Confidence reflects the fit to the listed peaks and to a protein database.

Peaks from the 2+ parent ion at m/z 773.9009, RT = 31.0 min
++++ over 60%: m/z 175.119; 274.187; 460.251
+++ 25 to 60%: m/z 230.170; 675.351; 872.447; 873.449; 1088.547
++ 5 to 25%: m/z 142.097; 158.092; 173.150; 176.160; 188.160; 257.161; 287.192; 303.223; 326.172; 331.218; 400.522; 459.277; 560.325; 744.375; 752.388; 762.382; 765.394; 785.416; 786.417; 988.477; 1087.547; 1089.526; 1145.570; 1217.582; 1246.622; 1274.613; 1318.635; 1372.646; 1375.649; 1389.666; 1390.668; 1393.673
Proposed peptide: [TMT6plex]-TQTDSPLN[Deamidated]GEVR
Confidence: 99%
Formula: C61[13C]4H108N17[15N]O25; Calculated monoisotopic mass: 1545.7838 Da; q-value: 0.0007; Protein match: Vascular cell adhesion protein 1 (Vcam1, P29534); Taxon: Rattus norvegicus; Precursor neutral mass: 1545.787 Da; Order not shown by the fragments: P6-N8, G9-E10
Ions assigned:
y1-NH3 158.092
y1 175.119
tag ion 230.170
y2-NH3 257.161
y2 274.187
a1 303.223
internal PLN[Deamidated] 326.172
b1 331.218
b2 459.277
y4 460.251
b3 560.325
b4 675.351
b5-H2O 744.375
b5 762.382
y7 785.416
y8 872.447
b8 1087.547

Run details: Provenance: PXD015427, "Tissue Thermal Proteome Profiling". The analysed material came from Rattus norvegicus. Proteins were proteolysed with trypsin. Instrument = Q Exactive; fragmentation = HCD.